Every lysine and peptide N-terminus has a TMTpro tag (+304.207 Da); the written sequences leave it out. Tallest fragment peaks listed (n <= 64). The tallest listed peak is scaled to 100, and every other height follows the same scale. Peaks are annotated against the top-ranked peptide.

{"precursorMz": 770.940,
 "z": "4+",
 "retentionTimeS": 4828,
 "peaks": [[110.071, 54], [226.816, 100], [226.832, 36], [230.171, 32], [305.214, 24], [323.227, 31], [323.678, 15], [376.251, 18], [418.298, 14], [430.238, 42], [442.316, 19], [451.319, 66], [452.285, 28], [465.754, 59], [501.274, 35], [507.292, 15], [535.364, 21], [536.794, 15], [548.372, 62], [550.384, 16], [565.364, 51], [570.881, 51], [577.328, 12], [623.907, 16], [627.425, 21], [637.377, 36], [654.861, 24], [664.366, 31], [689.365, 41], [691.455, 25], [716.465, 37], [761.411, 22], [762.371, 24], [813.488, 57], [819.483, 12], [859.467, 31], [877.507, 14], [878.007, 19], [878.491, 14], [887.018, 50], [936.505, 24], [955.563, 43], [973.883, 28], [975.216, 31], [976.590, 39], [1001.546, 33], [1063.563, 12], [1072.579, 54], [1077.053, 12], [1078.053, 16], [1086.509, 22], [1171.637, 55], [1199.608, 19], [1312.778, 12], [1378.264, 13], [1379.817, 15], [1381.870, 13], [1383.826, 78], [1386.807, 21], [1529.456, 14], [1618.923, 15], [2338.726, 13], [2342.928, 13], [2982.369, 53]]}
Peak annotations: y1 +K at 451.319, y2^2 +K at 442.316, y4^2 +SV at 535.364, y5^2 +A at 570.881, y6^2 +L at 627.425, y7^2 +Q at 691.455, y9^2 +ED at 813.488, y10^2 +F at 887.018, y11^2 +H at 955.563, y11^3 at 637.377, b1 +A at 376.251, b2 +M at 507.292, b6 at 859.467, b8 +AA at 1001.546, b9 +A at 1072.579, b10 +V at 1171.637, b11^2 +H at 654.861, y10-H2O^2 at 878.007, Imm-H at 110.071, tag ion at 305.214
Top candidate: AMIE[-18.0106]AGAAAVHFEDQLASVKK
Conf.: very likely
Modified residues: dehydration on E4
Formula: C120[13C]21H229N29[15N]6O38S
Measured neutral mass: 3079.731 Da
Stretches of unproven order: I3-G6, E13-D14, S18-V19

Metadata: Digested with trypsin. Measurements were performed with Orbitrap Fusion Lumos as the instrument.